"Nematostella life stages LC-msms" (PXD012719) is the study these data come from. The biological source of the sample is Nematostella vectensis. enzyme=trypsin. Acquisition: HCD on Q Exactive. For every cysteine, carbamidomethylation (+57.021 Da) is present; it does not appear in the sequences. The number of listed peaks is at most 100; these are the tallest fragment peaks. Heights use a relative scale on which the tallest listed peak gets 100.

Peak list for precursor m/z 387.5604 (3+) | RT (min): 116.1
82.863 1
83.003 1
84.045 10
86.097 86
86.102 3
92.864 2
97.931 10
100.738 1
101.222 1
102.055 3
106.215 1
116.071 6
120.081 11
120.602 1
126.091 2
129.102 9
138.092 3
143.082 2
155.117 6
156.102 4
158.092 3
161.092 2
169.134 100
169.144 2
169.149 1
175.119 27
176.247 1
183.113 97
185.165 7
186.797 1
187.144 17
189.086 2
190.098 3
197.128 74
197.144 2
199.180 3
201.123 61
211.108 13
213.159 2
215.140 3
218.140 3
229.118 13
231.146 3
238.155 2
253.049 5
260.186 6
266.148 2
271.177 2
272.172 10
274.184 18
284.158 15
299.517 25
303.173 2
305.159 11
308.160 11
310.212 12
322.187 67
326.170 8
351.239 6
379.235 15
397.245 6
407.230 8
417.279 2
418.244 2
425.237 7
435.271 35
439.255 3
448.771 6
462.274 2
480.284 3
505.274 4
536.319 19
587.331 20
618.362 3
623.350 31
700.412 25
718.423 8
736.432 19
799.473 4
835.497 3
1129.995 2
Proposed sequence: EVPVLSTLFR, 99%
Modified residues: none
Molecular formula: C54H89N13O15
Matched intensity: 67%
Bond coverage: 8 of 9
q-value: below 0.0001
Taxon: Nematostella vectensis
Residues whose order the peaks leave open: E1-V2
Peaks accounted for: {"immonium E-H2O": 84.045, "immonium L/I": 86.097, "a1": 102.055, "immonium F": 120.081, "y1-NH3": 158.092, "int(ST-CO)": 161.092, "int(VP-CO)": 169.134, "y1": 175.119, "int(VL-CO)": 185.165, "int(TL-CO)": 187.144, "int(ST)": 189.086, "int(VP)": 197.128, "a2": 201.123, "b2-H2O": 211.108, "int(VL)": 213.159, "int(TL)": 215.140, "y3++": 218.140, "b2": 229.118, "y5-H2O++": 303.173, "y2-NH3": 305.159, "b3-H2O": 308.160, "int(PVL)": 310.212, "y2": 322.187, "b3": 326.170, "a4": 397.245, "b4-H2O": 407.230, "y3-NH3": 418.244, "b4": 425.237, "y3": 435.271, "y4": 536.319, "y5": 623.350, "y6-H2O": 718.423, "y6": 736.432, "y7": 835.497}